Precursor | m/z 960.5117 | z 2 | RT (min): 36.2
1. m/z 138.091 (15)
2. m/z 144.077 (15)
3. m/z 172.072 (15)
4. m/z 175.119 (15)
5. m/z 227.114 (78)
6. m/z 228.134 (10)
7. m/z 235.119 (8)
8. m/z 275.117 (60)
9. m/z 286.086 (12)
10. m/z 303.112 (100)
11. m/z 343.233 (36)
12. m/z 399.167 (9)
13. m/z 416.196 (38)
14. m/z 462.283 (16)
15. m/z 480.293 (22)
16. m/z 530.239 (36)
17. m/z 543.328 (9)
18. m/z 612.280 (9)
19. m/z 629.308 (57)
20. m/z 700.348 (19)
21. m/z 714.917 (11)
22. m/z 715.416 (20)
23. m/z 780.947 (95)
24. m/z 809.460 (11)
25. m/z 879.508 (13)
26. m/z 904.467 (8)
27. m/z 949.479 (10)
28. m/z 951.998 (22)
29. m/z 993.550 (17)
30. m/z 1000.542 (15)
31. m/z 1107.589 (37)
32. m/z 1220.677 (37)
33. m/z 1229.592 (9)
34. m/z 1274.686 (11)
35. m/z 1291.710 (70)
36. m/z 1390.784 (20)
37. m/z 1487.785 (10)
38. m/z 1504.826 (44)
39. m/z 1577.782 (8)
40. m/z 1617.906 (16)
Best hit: (+57.02)-NMINVALNNGTLQHPVK
Confidence: 0.75
Alternatives: NM(+57.02)INVALNNGTLQHPVK - 0.10; something unlisted - 0.15
Localization is not certain.
Precursor neutral mass: 1919.009 Da
Interpreted peaks, assuming the first:
1. m/z 138.091 (15) <?>
2. m/z 144.077 (15) <a1+>
3. m/z 172.072 (15) <b1+>
4. m/z 175.119 (15) <?>
5. m/z 227.114 (78) <?>
6. m/z 228.134 (10) <int. IN>
7. m/z 235.119 (8) <int. HP>
8. m/z 275.117 (60) <a2+>
9. m/z 286.086 (12) <b2-NH3+>
10. m/z 303.112 (100) <b2+>
11. m/z 343.233 (36) <y3+>
12. m/z 399.167 (9) <b3-NH3+>
13. m/z 416.196 (38) <b3+>
14. m/z 462.283 (16) <y4-H2O+>
15. m/z 480.293 (22) <y4+>
16. m/z 530.239 (36) <b4+>
17. m/z 543.328 (9) <?>
18. m/z 612.280 (9) <b5-NH3+>
19. m/z 629.308 (57) <b5+>
20. m/z 700.348 (19) <b6+>
21. m/z 714.917 (11) <?>
22. m/z 715.416 (20) <?>
23. m/z 780.947 (95) <?>
24. m/z 809.460 (11) <y15++>
25. m/z 879.508 (13) <y8+>
26. m/z 904.467 (8) <?>
27. m/z 949.479 (10) <?>
28. m/z 951.998 (22) <prec-NH3++>
29. m/z 993.550 (17) <y9+>
30. m/z 1000.542 (15) <?>
31. m/z 1107.589 (37) <y10+>
32. m/z 1220.677 (37) <y11+>
33. m/z 1229.592 (9) <?>
34. m/z 1274.686 (11) <y12-NH3+>
35. m/z 1291.710 (70) <y12+>
36. m/z 1390.784 (20) <y13+>
37. m/z 1487.785 (10) <y14-NH3+>
38. m/z 1504.826 (44) <y14+>
39. m/z 1577.782 (8) <b14+>
40. m/z 1617.906 (16) <y15+>

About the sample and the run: Protease for the digest: trypsin. MS2 fragmentation method: HCD.